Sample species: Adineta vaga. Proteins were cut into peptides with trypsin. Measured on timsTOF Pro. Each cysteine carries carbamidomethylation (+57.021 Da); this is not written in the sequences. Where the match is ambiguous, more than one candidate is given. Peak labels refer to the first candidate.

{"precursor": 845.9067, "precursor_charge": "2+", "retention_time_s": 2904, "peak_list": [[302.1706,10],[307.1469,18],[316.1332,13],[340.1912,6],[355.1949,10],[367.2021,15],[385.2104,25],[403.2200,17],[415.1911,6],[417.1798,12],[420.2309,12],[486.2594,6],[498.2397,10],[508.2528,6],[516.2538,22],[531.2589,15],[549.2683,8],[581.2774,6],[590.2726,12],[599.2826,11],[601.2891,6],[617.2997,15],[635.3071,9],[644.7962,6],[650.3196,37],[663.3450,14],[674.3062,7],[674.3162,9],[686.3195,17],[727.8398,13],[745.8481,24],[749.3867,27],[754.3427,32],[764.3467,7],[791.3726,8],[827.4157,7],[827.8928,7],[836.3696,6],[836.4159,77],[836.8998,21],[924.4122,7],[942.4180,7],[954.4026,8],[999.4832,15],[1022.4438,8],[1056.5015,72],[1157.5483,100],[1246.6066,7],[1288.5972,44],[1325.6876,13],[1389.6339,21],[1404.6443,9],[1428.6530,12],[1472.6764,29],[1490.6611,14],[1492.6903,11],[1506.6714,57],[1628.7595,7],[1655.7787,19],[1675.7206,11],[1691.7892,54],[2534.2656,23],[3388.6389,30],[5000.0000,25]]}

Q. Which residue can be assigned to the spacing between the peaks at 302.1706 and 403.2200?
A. Measured gap 101.0494 versus residue mass 101.0477: a match to threonine (T).

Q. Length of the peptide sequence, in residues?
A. Residue count: 15.

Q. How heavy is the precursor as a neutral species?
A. By the relation M = (m/z − 1.00728) × 2, M is 1689.799 Da.

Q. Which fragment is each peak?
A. 302.17 b(3) | 307.15 y(2) | 385.21 b(4)-H2O | 403.22 b(4) | 420.23 y(3) | 516.25 b(5)-H2O | 531.26 y(4)-H2O | 549.27 y(4) | 617.30 b(6)-H2O | 635.31 b(6) | 644.80 y(11) 2+ | 650.32 y(5) | 674.32 b(7)-H2O | 686.32 y(12)-H2O 2+ | 745.85 y(13) 2+ | 749.39 y(6) | 836.42 y(7) | 836.90 precursor-H2O 2+ | 924.41 b(9)-H2O | 942.42 b(9) | 999.48 y(8) | 1056.50 y(9) | 1157.55 y(10) | 1288.60 y(11) | 1389.63 y(12) | 1472.68 y(13)-H2O | 1490.66 y(13)

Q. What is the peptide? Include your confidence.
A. TVTTMTGYSVTEICK
P(correct): 99%
Alternatives: nothing close